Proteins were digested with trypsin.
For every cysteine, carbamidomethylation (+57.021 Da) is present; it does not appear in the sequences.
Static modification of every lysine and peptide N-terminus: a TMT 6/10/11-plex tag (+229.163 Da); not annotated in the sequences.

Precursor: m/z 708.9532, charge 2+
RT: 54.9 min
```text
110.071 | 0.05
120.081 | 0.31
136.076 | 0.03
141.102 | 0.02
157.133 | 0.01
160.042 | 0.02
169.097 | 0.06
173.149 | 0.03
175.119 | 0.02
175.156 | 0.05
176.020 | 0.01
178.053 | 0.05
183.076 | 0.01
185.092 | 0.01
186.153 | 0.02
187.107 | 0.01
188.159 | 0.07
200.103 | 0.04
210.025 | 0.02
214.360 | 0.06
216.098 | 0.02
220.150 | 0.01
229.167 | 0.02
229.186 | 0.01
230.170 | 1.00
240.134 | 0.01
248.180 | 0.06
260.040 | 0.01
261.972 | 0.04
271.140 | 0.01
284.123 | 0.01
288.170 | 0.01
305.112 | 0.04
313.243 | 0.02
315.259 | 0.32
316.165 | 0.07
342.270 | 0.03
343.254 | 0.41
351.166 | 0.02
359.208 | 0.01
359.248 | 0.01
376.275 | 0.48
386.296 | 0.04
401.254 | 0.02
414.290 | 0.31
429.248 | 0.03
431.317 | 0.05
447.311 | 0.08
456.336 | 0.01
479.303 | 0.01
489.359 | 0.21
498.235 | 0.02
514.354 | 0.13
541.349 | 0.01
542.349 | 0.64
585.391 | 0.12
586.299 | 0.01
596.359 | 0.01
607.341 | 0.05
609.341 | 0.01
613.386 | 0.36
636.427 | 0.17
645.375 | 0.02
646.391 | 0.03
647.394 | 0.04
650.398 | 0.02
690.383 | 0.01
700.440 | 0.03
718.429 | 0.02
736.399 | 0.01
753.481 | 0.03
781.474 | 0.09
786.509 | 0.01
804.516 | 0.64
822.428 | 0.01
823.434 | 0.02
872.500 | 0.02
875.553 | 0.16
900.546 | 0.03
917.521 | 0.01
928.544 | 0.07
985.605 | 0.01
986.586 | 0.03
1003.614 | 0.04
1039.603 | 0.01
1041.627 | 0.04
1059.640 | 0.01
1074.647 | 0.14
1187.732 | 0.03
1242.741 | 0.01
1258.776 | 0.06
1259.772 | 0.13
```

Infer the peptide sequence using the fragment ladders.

From precursor m/z 708.9532 and charge 2+, the neutral mass comes to 1415.892 Da.

y series, read from the C-terminus, beginning at water plus a proton (19.018):
y1 376.275: +357.257 = K(+229.16)
y2 489.359: +113.084 = L/I
y3 636.427: +147.068 = F
y5 804.516: +168.089 = a gap consistent with A + P
y6 875.553: +71.037 = A
y7 1003.614: +128.061 = Q
y8 1074.647: +71.033 = A
What remains between the final y ion and the whole peptide (MH+)? 342.25 = L/I with the terminal +229.16

Start at 1.007 (a proton) and follow the b series from the N-terminus:
b1 343.254: +342.247 = L/I with the terminal +229.16
b2 414.290: +71.036 = A
b3 542.349: +128.059 = Q
b4 613.386: +71.037 = A
b6 781.474: +168.088 = a gap consistent with A + P
b7 928.544: +147.070 = F
b8 1041.627: +113.083 = L/I
Last b ion to whole peptide (MH+, less water): 357.26 = K(+229.16)

Partial sequence: LAQA[168.088 Da]FLK. I and L are not distinguished.

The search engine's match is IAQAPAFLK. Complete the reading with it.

PA accounts for the 168.088 gap (calc. 168.090).
Calculated mass 1415.891 Da; observed 1415.892 Da.

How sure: high
Fragment annotation:
- 120.081: imm F
- 141.102: internal AP-CO
- 169.097: internal AP
- 200.103: internal AQ
- 230.170: tag ion
- 240.134: internal APA
- 271.140: internal AQA
- 315.259: a1
- 316.165: internal PAF
- 343.254: b1
- 359.248: y1-NH3
- 376.275: y1
- 386.296: a2
- 414.290: b2
- 429.248: internal PAFL
- 489.359: y2
- 514.354: a3
- 542.349: b3
- 585.391: a4
- 596.359: b4-NH3
- 613.386: b4
- 636.427: y3
- 700.440: precursor-NH3++
- 753.481: a6
- 781.474: b6
- 804.516: y5
- 875.553: y6
- 900.546: a7
- 928.544: b7
- 986.586: y7-NH3
- 1003.614: y7
- 1041.627: b8
- 1074.647: y8